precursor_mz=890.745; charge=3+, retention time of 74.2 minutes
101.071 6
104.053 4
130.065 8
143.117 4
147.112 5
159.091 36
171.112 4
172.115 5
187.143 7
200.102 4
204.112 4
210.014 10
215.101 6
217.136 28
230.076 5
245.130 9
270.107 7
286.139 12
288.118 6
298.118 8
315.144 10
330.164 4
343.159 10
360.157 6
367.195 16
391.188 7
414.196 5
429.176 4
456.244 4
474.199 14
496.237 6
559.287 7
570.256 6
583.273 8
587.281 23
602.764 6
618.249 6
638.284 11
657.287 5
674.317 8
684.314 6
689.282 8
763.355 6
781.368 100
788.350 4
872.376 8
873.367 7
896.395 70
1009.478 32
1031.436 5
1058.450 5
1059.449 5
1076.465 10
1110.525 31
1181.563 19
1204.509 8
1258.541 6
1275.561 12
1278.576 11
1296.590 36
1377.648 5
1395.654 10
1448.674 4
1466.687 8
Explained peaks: 147.112 [y1 +K] | 367.195 [y3 +GY] | 496.237 [y4 +E] | 583.273 [y5 +S] | 684.314 [y6 +T] | 781.368 [y7 +P] | 391.188 [y7^2] | 896.395 [y8 +D] | 1009.478 [y9 +I] | 1110.525 [y10 +T] | 1181.563 [y11 +A] | 1296.590 [y12 +D] | 1395.654 [y13 +V] | 1466.687 [y14 +A] | 245.130 [b2 +MI] | 360.157 [b3 +D] | 474.199 [b4 +N] | 587.281 [b5 +L] | 674.317 [b6 +S] | 1076.465 [b9 +SEW] | 1275.561 [b11 +QA] | 763.355 [y7-H2O] | 1278.576 [y12-H2O] | 1377.648 [y13-H2O] | 1448.674 [y14-H2O] | 570.256 [b5-NH3] | 657.287 [b6-NH3] | 872.376 [b8-H2O] | 873.367 [b8-NH3] | 1058.450 [b9-H2O] | 1258.541 [b11-NH3] | 217.136 [a2] | 559.287 [a5] | 143.117 [internal AV-CO] | 171.112 [internal AV] | 200.102 [internal QA] | 215.101 [internal VD] | 230.076 [internal DN] | 270.107 [internal DAT-H2O] | 286.139 [internal AVD] | 288.118 [internal DAT] | 315.144 [internal WQ] | 330.164 [internal TID] | 343.159 [internal IDN] | 414.196 [internal QAVD] | 456.244 [internal IDNL] | 101.071 [Imm-Q] | 104.053 [Imm-M] | 159.091 [Imm-W] | 1059.449 [b9-H2O 13C]
Top candidate: MIDNLSSEWQAVDATIDPTSEGYK (confidence 99%)
Modifications: none
Theoretical neutral mass: 2669.2167 Da
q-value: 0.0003
Source protein: Uncharacterized protein LOC116296656 (LOC116296656, A0A6P8I6C6)
Measured neutral mass: 2669.213 Da

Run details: This one is from Actinia fragacea. Recorded for this sample: extract: SDT buffer protein extract, trypsin digest. Digestion: trypsin. Setup: Q Exactive HF, HCD.